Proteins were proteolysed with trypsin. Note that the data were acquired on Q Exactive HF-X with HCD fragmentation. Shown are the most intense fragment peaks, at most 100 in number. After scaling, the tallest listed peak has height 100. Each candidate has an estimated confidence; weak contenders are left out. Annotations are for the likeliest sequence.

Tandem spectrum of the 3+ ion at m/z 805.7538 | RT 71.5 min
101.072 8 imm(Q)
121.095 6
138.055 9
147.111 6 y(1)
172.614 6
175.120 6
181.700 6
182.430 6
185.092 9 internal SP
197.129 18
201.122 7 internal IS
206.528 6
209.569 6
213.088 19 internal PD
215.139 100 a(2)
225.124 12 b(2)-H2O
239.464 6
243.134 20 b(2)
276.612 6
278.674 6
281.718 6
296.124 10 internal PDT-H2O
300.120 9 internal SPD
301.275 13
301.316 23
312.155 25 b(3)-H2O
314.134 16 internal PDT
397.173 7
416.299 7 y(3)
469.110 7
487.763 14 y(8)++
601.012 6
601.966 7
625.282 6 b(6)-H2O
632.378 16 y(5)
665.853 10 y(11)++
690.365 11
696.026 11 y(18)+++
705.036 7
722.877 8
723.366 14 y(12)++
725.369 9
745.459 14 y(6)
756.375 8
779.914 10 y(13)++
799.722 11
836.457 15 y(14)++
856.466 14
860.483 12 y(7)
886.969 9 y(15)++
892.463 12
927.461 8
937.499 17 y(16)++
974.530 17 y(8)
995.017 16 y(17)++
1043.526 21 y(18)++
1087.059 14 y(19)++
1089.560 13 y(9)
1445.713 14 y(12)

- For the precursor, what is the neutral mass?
  From (m/z − 1.00728) × 3 we get 2414.240 Da.

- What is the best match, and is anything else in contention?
  EISPDTTLLDLQN(+0.98)NDISELRK, 95%